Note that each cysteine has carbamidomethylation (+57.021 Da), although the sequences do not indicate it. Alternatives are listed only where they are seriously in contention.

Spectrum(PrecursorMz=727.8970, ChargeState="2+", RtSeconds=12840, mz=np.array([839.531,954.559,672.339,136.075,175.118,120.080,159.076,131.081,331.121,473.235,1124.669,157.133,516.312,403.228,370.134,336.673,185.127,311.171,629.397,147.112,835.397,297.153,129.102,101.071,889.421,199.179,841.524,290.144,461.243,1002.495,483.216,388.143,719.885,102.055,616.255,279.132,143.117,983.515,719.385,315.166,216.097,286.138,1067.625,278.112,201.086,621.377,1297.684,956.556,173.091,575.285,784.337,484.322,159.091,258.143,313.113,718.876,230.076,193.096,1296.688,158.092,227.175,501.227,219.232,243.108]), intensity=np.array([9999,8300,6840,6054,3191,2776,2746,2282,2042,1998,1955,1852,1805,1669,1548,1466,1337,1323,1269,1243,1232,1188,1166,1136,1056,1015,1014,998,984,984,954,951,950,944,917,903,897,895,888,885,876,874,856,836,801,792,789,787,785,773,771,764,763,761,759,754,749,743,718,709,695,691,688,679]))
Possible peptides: {"SAGN[Deamidated]GIDPLLLIDR": "firm, 99%"}
Elemental formula: C63H107N17O22; Theoretical neutral mass: 1453.7777 Da; Share of listed intensity explained: 51%; Stretches of unproven order: S1-A2, P8-L9
Fragment assignments: [(839.531, "y7"), (954.559, "y8"), (175.118, "y1"), (159.076, "b2"), (131.081, "a2"), (331.121, "b4"), (473.235, "a6"), (1124.669, "y10"), (516.312, "y4"), (403.228, "y3"), (370.134, "b5-18"), (629.397, "y5"), (199.179, "int. LL-28"), (290.144, "y2"), (483.216, "b6-18"), (388.143, "b5"), (719.885, "prec-17^2 13C"), (616.255, "b7"), (719.385, "prec-17^2"), (216.097, "b3"), (286.138, "int. N[Deamidated]GI"), (313.113, "b4-18"), (230.076, "int. GN[Deamidated]G"), (158.092, "y1-17"), (227.175, "int. LL"), (501.227, "b6")]

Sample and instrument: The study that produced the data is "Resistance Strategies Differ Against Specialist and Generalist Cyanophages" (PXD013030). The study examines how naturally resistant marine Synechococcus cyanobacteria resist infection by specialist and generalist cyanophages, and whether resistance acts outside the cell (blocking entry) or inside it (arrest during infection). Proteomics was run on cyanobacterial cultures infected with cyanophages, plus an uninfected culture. The sample: organism: Synechococcus; treatment: cyanophage infection. The digesting enzyme was trypsin. Instrument: Q Exactive, HCD.